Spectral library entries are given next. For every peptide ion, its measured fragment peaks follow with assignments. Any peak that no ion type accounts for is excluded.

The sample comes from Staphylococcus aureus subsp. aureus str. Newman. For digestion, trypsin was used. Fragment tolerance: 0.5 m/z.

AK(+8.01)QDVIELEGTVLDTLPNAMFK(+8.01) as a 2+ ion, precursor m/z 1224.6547
[504.5, 4] (y4)
[550.4, 8] (b5)
[663.5, 20] (b6)
[697.5, 6] (y6-H2O)
[698.4, 6] (y6-NH3)
[715.4, 62] (y6)
[716.6, 5] (y6+i)
[792.6, 19] (b7)
[828.6, 21] (y7)
[877.8, 5] (a8)
[905.6, 25] (b8)
[929.7, 43] (y8)
[950.4, 14] (y17^2)
[1006.8, 6] (a9)
[1016.7, 11] (b9-H2O)
[1026.7, 7] (y9-H2O)
[1034.6, 42] (b9)
[1035.7, 8] (b9+i)
[1044.7, 48] (y9)
[1091.6, 16] (b10)
[1157.7, 71] (y10)
[1158.7, 20] (y10+i)
[1192.8, 15] (b11)
[1256.9, 22] (y11)
[1273.7, 24] (b12-H2O)
[1291.9, 22] (b12)
[1340.8, 5] (y12-NH3)
[1357.9, 23] (y12)
[1386.9, 9] (b13-H2O)
[1405.0, 22] (b13)
[1414.8, 100] (y13)
[1519.9, 34] (b14)
[1525.9, 9] (y14-H2O)
[1543.9, 63] (y14)
[1603.2, 5] (b15-H2O)
[1620.9, 18] (b15)
[1639.0, 10] (y15-H2O)
[1657.0, 34] (y15)
[1658.1, 8] (y15+i)
[1716.0, 14] (b16-H2O)
[1716.9, 5] (b16-H2O+i)
[1734.0, 63] (b16)
[1786.1, 53] (y16)
[1899.1, 29] (y17)
[1900.1, 11] (y17+i)
[1917.2, 4] (a18)
[1945.1, 5] (b18)
[1998.2, 9] (y18)
Probability: 99%

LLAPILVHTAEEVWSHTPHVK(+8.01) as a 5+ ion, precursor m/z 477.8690
[227.2, 26] (b2)
[500.4, 71] (y8^2)
[589.1, 41] (y5)
[621.2, 16] (b6)
[626.9, 100] (y16^3)
[644.4, 25] (b12^2)
[664.5, 42] (y17^3)
Probability: 99%

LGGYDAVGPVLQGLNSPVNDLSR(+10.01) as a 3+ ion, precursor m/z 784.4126
[228.2, 2] (b3)
[272.2, 3] (y2)
[385.2, 3] (y3)
[405.6, 10] (y7^2)
[488.3, 4] (b5-H2O)
[506.2, 10] (b5)
[559.4, 4] (b6-H2O)
[563.0, 6] (y10^2)
[577.2, 6] (b6)
[614.4, 20] (y5 or b13^2)
[658.4, 5] (b7-H2O)
[676.3, 65] (b7)
[677.3, 16] (b7+i)
[711.9, 16] (y13^2)
[771.6, 51] (b16^2)
[801.2, 22] (y15-H2O^2)
[810.3, 66] (y7)
[829.7, 80] (y16-H2O^2)
[838.6, 100] (y16^2)
[879.2, 26] (y17-H2O^2)
[897.4, 29] (y8)
[898.5, 12] (y8+i)
[914.4, 11] (y18-H2O^2)
[929.4, 14] (b10)
[981.3, 7] (y19^2)
[1011.5, 18] (y9)
[1012.6, 11] (y9+i)
[1040.8, 11] (b21^2)
[1042.7, 11] (b11)
[1084.2, 5] (b22^2)
[1170.8, 6] (b12)
[1181.7, 4] (y11)
[1227.8, 11] (b13)
[1228.8, 5] (b13+i)
[1454.8, 3] (b15)
[1455.8, 2] (b15+i)
Probability: 99%